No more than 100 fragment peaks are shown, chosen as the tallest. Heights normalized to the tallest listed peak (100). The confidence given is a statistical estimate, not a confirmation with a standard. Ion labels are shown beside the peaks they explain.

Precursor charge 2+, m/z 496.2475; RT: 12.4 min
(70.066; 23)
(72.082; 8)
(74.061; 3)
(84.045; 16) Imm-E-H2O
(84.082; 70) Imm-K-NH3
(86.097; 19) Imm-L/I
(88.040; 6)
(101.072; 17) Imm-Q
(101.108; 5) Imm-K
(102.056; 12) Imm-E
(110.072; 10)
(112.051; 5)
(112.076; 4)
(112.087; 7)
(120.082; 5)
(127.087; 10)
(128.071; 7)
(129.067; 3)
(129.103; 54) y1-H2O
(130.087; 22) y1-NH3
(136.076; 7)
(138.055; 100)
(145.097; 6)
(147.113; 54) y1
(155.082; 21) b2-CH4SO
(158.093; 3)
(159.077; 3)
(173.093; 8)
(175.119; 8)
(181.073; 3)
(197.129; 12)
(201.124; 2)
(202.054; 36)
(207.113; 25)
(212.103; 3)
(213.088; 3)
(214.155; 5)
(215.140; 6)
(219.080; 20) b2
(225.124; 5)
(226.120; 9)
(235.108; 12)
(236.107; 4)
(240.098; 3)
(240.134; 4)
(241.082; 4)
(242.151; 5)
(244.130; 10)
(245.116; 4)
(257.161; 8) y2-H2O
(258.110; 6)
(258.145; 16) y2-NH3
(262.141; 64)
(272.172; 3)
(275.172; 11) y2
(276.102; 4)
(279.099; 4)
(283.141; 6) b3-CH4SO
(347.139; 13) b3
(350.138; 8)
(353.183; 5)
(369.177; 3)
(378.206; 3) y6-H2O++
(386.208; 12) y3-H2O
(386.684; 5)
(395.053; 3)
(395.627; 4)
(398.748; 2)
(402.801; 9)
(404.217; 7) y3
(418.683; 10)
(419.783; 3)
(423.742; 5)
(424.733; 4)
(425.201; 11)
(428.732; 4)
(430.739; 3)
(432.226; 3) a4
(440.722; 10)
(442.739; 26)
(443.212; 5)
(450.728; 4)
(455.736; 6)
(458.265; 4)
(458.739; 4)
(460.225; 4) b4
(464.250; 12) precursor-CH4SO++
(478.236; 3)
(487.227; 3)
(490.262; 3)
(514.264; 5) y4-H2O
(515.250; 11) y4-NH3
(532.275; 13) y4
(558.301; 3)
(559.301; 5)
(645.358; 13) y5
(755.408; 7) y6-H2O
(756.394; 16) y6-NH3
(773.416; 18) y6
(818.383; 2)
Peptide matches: {"AM(+15.99)QIQEQK": "firm"}
Chemical formula: C40H70N12O15S; Error: +0.0 ppm; Explained intensity: 44%; Protein match: Structural maintenance of chromosomes protein 4 (SMC4, Q9NTJ3); Protein positions: 790-797; Protein's organism: Homo sapiens; Precursor neutral mass: 990.480 Da; Stretches of unproven order: A1-M2

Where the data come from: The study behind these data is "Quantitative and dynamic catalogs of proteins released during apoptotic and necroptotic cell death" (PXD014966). Organism of origin: Homo sapiens. Sample conditions: time: 7 h; method: label-free. Digestion was done with trypsin. How were the ions fragmented? By HCD.